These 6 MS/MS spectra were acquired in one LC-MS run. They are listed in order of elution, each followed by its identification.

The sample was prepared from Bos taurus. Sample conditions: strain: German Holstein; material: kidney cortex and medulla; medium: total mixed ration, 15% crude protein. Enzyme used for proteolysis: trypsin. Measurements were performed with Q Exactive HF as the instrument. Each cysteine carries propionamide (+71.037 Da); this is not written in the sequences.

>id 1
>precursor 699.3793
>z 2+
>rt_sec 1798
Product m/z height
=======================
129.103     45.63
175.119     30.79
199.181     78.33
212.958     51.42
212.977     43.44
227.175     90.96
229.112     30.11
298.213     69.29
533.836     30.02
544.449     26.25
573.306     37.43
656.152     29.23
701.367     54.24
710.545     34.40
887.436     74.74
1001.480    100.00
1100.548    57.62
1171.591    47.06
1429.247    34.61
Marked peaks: [(175.119, "y1"), (199.181, "a2"), (227.175, "b2"), (298.213, "b3"), (573.306, "y5"), (701.367, "y6"), (887.436, "y8"), (1001.480, "y9"), (1100.548, "y10"), (1171.591, "y11")]
Plausible peptides:
1) LLAVNGEQAQQAR (prob. 0.99)
Calculated monoisotopic mass: 1396.7423 Da

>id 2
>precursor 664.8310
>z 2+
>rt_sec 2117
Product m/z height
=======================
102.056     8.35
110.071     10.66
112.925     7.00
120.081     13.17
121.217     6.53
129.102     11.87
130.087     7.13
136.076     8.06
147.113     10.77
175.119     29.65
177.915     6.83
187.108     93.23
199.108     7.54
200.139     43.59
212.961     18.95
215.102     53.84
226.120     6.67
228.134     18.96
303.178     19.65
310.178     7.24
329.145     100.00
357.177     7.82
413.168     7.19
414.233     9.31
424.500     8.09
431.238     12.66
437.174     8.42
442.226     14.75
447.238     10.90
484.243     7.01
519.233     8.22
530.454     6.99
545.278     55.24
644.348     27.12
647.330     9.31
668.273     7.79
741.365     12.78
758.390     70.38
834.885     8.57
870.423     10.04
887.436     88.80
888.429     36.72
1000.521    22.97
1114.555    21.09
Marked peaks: [(102.056, "imm(E)"), (175.119, "y1"), (187.108, "a2"), (200.139, "int. NL-CO"), (215.102, "b2"), (228.134, "int. NL"), (303.178, "y2"), (329.145, "b3"), (357.177, "int. NLE"), (414.233, "a4"), (431.238, "y3"), (442.226, "b4"), (545.278, "y4"), (644.348, "y5"), (741.365, "y6-NH3"), (758.390, "y6"), (887.436, "y7"), (1000.521, "y8"), (1114.555, "y9")]
Plausible peptides:
1) DVNLENVNQQR (prob. 0.99)
Calculated monoisotopic mass: 1327.6480 Da

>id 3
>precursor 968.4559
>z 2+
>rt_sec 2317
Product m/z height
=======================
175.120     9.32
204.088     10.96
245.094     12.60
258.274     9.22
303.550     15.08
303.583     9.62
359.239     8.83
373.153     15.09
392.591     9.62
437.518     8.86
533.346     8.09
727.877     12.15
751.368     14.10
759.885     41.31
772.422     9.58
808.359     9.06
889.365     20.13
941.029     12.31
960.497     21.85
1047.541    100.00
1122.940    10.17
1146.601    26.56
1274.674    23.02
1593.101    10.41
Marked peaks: [(175.120, "y1"), (245.094, "int. PM(ox)"), (359.239, "y3"), (373.153, "int. PM(ox)Q"), (727.877, "y14-CH4SO++"), (751.368, "y14-NH3++"), (759.885, "y14++"), (772.422, "y7"), (889.365, "b8"), (960.497, "y9"), (1047.541, "y10"), (1146.601, "y11"), (1274.674, "y12")]
Plausible peptides:
1) SSENPM(ox)QVSSTGNELAIR (prob. 0.90)
Calculated monoisotopic mass: 1934.9004 Da

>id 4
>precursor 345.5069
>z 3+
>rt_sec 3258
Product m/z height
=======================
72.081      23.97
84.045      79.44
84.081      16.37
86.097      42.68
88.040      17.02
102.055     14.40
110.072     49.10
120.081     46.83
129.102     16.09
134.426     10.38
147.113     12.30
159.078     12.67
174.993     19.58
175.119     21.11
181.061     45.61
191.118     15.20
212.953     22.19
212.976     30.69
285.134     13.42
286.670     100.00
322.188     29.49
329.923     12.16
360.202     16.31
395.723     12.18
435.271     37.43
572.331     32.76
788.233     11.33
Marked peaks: [(84.045, "imm(E-H2O)"), (86.097, "imm(L/I)"), (88.040, "imm(D)"), (102.055, "a1"), (110.072, "imm(H)"), (120.081, "imm(F)"), (175.119, "y1"), (285.134, "int. FH"), (286.670, "y4++"), (322.188, "y2"), (360.202, "y5++"), (395.723, "y6++"), (435.271, "y3"), (572.331, "y4")]
Plausible peptides:
1) EDAFHIFR (prob. 0.99)
Calculated monoisotopic mass: 1033.4981 Da

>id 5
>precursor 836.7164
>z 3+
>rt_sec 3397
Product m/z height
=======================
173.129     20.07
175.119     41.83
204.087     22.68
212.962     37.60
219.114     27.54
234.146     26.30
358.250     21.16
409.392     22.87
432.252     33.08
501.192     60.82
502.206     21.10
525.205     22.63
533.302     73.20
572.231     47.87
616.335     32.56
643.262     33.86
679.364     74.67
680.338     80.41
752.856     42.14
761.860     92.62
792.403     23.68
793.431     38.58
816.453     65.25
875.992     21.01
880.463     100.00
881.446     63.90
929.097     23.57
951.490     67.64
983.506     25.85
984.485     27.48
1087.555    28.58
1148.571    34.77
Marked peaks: [(175.119, "y1"), (219.114, "b2"), (432.252, "y4"), (501.192, "int. PGSGSD"), (533.302, "y5"), (643.262, "b5"), (680.338, "y6"), (752.856, "y16-H2O++"), (761.860, "y16++"), (793.431, "y7"), (816.453, "y8-CH4SO"), (880.463, "y8"), (951.490, "y9")]
Plausible peptides:
1) FASYCLTEPGSGSDAASLM(ox)TSAVR (prob. 0.90)
Calculated monoisotopic mass: 2507.1308 Da

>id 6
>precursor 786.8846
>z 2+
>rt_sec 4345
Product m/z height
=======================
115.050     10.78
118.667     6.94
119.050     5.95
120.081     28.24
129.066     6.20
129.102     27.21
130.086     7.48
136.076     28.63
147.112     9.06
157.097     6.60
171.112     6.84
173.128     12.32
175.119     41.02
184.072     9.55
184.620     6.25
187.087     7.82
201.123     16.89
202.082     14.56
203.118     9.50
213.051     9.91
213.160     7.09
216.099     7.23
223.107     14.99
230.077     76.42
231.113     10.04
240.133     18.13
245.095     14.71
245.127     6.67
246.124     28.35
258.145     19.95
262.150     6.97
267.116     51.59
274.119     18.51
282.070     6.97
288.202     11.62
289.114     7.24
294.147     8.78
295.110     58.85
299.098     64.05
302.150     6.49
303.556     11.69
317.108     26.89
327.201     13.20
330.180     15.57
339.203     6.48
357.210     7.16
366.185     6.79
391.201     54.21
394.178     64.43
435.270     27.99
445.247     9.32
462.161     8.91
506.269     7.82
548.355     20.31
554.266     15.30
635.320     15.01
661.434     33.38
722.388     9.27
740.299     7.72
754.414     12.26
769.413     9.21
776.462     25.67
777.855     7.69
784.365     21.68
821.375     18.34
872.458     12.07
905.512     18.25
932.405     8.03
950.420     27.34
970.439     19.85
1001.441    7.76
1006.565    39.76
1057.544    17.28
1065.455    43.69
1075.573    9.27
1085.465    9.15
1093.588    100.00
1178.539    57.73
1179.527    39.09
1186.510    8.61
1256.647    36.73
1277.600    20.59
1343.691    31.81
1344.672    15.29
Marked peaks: [(120.081, "imm(F)"), (136.076, "imm(Y)"), (175.119, "y1"), (202.082, "a2"), (213.051, "b2-NH3"), (230.077, "b2"), (288.202, "y2"), (289.114, "a3"), (299.098, "b3-H2O"), (317.108, "b3"), (435.270, "y3"), (462.161, "b4-H2O"), (548.355, "y4"), (661.434, "y5"), (776.462, "y6"), (905.512, "y7"), (1006.565, "y8"), (1075.573, "y9-H2O"), (1093.588, "y9"), (1256.647, "y10"), (1343.691, "y11")]
Plausible peptides:
1) NDSYSTEDLLFIR (prob. 0.90)
Calculated monoisotopic mass: 1571.7468 Da
Probable second peptide in the scan: M(ox)FVLDEADEMLSR (2+, m/z 786.36): y2 262.150, b2 295.110, b3 394.178, y5 635.320, y8 950.420, y9 1065.455, y10 1178.539, y11 1277.600